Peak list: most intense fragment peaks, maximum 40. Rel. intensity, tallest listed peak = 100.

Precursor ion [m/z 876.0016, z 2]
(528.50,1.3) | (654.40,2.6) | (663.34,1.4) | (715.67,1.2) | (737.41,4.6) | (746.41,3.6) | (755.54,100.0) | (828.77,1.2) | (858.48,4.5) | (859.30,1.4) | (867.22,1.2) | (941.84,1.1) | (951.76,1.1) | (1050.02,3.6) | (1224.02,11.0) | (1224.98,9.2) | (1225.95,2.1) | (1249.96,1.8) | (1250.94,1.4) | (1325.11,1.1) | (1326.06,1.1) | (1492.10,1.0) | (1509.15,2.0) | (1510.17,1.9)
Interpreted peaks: y6 (715.67); y7 +L (828.77); y11 (1224.02); y14 +PST (1509.15); b5 (528.50); y14-H2O++ (746.41); y11 M+1 (1224.98); y14 M+1 (1510.17)
Top hit: LEPSTPNALLQVIDLK 90%
PTMs: none
Chemical formula: C79H135N19O25
Theoretical neutral mass: 1749.9877 Da
Precursor error: +0.6 ppm
Matched intensity: 19%
Bond coverage: 4 of 15
Observed mass: 1749.989 Da
Residues whose order the peaks leave open: L1-E2, P3-T5, P6-L9, Q11-K16

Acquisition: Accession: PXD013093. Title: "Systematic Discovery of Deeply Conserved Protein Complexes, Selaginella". The specimen is from Selaginella moellendorffii. Sample conditions: run type: fraction series; material: green tissue; extract: native protein extract, size exclusion chromatography; fraction: SEC fraction 20. Digestion: trypsin. The instrument in this experiment was Orbitrap Fusion Lumos. Fragment masses are of low resolution, good to about 0.5 m/z.